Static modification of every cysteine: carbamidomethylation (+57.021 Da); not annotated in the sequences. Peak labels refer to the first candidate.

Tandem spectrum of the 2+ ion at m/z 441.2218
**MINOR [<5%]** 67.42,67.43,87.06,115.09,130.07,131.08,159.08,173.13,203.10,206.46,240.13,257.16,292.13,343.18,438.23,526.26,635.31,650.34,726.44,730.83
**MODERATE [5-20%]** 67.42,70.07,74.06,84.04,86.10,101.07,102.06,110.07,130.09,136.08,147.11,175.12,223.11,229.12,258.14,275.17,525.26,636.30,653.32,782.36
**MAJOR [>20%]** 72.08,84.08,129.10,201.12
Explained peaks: 147.11 -> y(1), 275.17 -> y(2), 438.23 -> y(3), 525.26 -> y(4), 653.32 -> y(5), 782.36 -> y(6), 229.12 -> b(2), 129.10 -> y(1)-H2O, 130.09 -> y(1)-NH3, 258.14 -> y(2)-NH3, 635.31 -> y(5)-H2O, 636.30 -> y(5)-NH3, 201.12 -> a(2), 292.13 -> internal-YQ, 72.08 -> immonium V, 84.04 -> immonium E-H2O, 84.08 -> immonium K-NH3, 101.07 -> immonium Q, 102.06 -> immonium E, 136.08 -> immonium Y
First choice: VEQSYQK, secure
Elemental formula: C38H60N10O14
Calculated monoisotopic mass: 880.4290 Da
Precursor error: +0.0 ppm
Matched intensity: 75%
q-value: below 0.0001
Protein: Microtubule-actin cross-linking factor 1, isoforms 1/2/3/4/5 (MACF1, Q9UPN3)
Residues: 936-942
Order not shown by the fragments: none

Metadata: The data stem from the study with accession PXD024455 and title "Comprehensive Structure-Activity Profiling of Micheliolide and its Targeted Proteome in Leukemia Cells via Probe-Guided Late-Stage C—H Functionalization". The analysed material came from Homo sapiens. The sample: strain: M9-ENL1; material: cell lysate; extract: neutravidin pull-down with biotinylated micheliolide probe. Enzyme: trypsin. Instrument = Q Exactive Plus; fragmentation = HCD.